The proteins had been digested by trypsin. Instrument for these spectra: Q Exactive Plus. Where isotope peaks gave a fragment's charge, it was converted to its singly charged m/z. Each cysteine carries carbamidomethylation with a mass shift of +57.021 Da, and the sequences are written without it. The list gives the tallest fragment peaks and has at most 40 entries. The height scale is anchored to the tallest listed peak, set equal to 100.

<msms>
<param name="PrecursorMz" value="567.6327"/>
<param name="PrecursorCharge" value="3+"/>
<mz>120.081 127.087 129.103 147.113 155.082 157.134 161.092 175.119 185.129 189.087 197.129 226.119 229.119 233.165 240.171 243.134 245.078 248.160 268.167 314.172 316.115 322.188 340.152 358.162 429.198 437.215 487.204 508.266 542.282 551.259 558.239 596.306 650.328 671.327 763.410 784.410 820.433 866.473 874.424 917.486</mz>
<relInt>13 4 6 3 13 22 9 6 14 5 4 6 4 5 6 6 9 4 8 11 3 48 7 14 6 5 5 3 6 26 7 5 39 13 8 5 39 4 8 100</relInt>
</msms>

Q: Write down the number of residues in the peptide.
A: It has 15 residues.

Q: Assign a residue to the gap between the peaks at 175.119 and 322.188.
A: The separation is 147.069, consistent with phenylalanine (F) at residue mass 147.068.

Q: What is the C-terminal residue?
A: Arginine, R.

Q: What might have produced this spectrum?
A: ALELDEIPGIVNDFR
Certainty: 0.99
Other contenders: none in contention

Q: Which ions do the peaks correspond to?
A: 120.08: Imm-F, 127.09: int(PG-CO), 155.08: int(PG), 157.13: a2+, 175.12: y1+, 185.13: b2+, 229.12: int(LD), 243.13: int(LE), 245.08: int(DE), 268.17: int(IPG), 314.17: b3+, 322.19: y2+, 340.15: int(ELD-H2O), 358.16: int(ELD), 437.22: y3+, 487.20: int(ELDE), 542.28: b5+, 551.26: y4+, 596.31: int(PGIVND), 650.33: y5+, 671.33: b6+, 763.41: y6+, 784.41: b7+, 820.43: y7+, 917.49: y8+

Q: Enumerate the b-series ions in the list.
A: b2, b3, b5, b6 and b7.

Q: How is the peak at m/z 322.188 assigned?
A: The signal at m/z 322.188 corresponds to y2+, namely the last 2 residues (FR), charge 1+.